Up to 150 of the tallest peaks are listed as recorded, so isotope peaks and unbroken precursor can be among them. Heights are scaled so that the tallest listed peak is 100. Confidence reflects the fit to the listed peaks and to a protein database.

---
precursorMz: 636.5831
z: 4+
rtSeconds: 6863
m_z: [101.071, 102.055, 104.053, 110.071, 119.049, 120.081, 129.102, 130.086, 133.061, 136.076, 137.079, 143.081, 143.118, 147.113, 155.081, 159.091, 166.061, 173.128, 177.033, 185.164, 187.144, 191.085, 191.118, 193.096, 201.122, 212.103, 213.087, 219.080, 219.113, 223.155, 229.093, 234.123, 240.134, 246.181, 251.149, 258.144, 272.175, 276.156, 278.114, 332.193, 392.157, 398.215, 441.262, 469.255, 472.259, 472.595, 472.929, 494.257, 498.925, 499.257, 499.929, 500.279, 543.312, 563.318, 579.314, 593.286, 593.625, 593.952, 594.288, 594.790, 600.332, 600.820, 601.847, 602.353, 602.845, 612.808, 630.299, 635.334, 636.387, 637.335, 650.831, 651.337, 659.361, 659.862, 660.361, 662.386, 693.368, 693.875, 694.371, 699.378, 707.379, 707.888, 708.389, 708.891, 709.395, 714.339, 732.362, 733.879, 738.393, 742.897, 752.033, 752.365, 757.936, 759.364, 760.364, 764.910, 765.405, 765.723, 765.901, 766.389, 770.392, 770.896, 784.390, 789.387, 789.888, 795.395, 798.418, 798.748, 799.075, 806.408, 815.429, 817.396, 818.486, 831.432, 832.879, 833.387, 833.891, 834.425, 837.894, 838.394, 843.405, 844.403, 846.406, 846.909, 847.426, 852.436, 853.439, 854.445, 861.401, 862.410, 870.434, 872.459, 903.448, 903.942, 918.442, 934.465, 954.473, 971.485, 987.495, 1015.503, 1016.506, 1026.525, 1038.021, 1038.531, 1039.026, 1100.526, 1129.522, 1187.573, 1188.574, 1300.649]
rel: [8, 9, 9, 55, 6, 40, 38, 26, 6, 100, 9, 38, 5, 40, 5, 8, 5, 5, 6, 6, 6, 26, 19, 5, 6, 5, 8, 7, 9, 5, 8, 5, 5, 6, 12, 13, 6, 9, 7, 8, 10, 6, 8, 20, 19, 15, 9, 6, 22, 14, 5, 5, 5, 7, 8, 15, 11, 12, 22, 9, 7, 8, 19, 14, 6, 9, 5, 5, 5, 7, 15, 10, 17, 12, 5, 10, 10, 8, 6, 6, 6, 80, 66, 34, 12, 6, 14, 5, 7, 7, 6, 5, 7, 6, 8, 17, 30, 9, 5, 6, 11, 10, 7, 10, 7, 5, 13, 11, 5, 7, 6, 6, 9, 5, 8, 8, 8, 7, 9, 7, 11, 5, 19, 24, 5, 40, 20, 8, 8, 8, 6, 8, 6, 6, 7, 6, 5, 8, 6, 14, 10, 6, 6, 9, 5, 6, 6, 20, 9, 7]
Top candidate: AFIHPATGGYNPDLVRAYGPGLEK
Assignment confidence: 99%
PTMs: none | Precursor error: +2.5 ppm | Share of listed intensity explained: 52% | Bond coverage: 15 of 23 | Source protein: Filamin-B (FLNB, O75369) | Protein's organism: Homo sapiens | Precursor neutral mass: 2542.303 Da | Stretches of unproven order: A1-F2, P5-T7, L14-R16, A17-Y18, P20-L22
Annotation:
immonium E: 102.055
immonium H: 110.071
immonium F: 120.081
y1-H2O: 129.102
y1-NH3: 130.086
immonium Y: 136.076
immonium Y isotope: 137.079
y1: 147.113
int. GP: 155.081
a2: 191.118
int. NP: 212.103
int. PD: 213.087
b2: 219.113
int. IH-CO: 223.155
int. IH: 251.149
y2-H2O: 258.144
y2: 276.156
int. YN: 278.114
b3: 332.193
int. GGYN: 392.157
b8^2: 398.215
a4: 441.262
b4: 469.255
y13^3: 472.259
y13^3 isotope: 472.595
y13^3 2nd isotope: 472.929
y5: 543.312
y6: 600.332
y11^2: 601.847
y11^2 isotope: 602.353
y12^2: 659.361
y12^2 isotope: 659.862
y12^2 2nd isotope: 660.361
y13-NH3^2: 699.378
y13^2: 707.888
y13^2 isotope: 708.389
y13^2 2nd isotope: 708.891
y13^2 3rd isotope: 709.395
b7: 738.393
y14^2: 764.910
y8-NH3: 817.396
y8: 834.425
b9: 852.436
b9 isotope: 853.439
b9 2nd isotope: 854.445
y17^2: 903.448
y17^2 isotope: 903.942
b10: 1015.503
b10 isotope: 1016.506
y20^2: 1038.021
y20^2 isotope: 1038.531
y20^2 2nd isotope: 1039.026
b11: 1129.522

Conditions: Source organism: Homo sapiens. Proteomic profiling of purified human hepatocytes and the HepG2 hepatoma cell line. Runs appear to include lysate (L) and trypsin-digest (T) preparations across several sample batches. Sample details: method: Q Exactive, LC-MS/MS. For these spectra the fragmentation method was HCD.